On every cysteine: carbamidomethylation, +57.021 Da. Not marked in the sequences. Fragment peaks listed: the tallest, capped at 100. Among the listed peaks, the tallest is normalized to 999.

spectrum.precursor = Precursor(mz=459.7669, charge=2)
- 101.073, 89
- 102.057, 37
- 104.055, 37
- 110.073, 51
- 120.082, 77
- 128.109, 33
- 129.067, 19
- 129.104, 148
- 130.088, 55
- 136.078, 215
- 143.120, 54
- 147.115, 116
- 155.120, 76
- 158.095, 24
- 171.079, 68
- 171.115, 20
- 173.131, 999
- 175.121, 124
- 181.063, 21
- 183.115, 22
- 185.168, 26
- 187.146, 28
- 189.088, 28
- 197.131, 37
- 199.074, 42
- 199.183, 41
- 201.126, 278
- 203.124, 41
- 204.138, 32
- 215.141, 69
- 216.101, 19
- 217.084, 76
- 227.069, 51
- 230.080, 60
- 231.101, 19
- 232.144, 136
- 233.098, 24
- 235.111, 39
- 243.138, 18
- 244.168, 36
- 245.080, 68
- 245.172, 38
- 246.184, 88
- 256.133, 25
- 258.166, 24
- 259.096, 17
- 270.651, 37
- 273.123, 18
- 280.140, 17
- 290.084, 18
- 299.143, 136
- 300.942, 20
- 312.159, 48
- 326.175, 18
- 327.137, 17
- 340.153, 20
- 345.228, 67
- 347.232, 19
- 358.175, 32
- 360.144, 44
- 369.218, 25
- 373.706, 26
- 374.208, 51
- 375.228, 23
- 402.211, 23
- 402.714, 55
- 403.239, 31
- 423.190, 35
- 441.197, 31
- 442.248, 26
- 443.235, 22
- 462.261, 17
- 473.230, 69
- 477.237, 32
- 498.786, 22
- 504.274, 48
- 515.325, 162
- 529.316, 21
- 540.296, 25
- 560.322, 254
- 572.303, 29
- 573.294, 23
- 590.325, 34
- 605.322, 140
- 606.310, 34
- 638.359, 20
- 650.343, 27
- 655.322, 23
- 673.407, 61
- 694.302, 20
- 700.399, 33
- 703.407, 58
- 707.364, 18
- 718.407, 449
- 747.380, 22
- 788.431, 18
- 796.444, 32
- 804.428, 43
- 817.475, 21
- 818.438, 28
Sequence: TVLTEEVK
Estimated confidence: 99%
Alternatives: none in contention
Molecular formula: C40H71N9O15; Mass error: +13.4 ppm; Cleavages seen: 7 of 7; Observed mass: 917.519 Da; Order taken from the database: none
Assigned peaks:
mz,ion
102.057,immonium E
129.104,y1-H2O
130.088,y1-NH3
147.115,y1
173.131,a2
183.115,b2-H2O
201.126,b2
246.184,y2
360.144,int(TEE)
375.228,y3
473.230,int(LTEE)
504.274,y4
605.322,y5
700.399,y6-H2O
718.407,y6
817.475,y7

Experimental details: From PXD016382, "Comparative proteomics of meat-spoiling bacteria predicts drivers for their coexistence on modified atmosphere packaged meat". Recorded for this sample: material: bacterial cells; medium: meat simulation medium; time: exponential growth phase. The proteins underwent trypsin digestion. The instrument in this experiment was Q Exactive HF-X; ions were fragmented by HCD.